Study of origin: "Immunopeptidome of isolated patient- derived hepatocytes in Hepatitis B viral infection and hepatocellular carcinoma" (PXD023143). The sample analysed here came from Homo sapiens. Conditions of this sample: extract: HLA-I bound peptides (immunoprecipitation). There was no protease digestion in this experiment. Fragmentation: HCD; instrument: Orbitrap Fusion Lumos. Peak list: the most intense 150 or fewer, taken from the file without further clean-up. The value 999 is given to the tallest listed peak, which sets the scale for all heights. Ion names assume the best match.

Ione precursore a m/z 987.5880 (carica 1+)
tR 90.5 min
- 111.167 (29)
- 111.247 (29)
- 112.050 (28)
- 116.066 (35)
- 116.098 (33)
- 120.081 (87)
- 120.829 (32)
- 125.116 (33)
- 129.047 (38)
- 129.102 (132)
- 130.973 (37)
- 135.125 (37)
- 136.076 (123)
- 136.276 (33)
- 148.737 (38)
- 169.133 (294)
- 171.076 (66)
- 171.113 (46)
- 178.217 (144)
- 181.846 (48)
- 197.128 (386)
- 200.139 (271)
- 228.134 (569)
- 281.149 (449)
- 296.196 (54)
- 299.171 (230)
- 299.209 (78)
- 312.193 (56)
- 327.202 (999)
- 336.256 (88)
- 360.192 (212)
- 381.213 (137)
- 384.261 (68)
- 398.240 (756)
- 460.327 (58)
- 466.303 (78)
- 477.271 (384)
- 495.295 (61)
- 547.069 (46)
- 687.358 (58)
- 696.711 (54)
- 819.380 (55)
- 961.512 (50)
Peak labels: 281.149 (y2), 477.271 (y4), 228.134 (b2), 327.202 (b3), 398.240 (b4), 381.213 (b4-17), 200.139 (a2), 299.209 (a3), 169.133 (int PV-28), 171.113 (int VA), 197.128 (int PV), 360.192 (int PVY), 136.076 (immonium Y)
Interpretation: NLVAIPVYV, probability 98%
Modified residues: none | Elemental formula: C48H78N10O12 | Monoisotopic mass: 986.5801 Da | Mass error: +0.7 ppm | Intensity explained: 72% | Bond coverage: 5 of 8 | Observed mass: 986.581 Da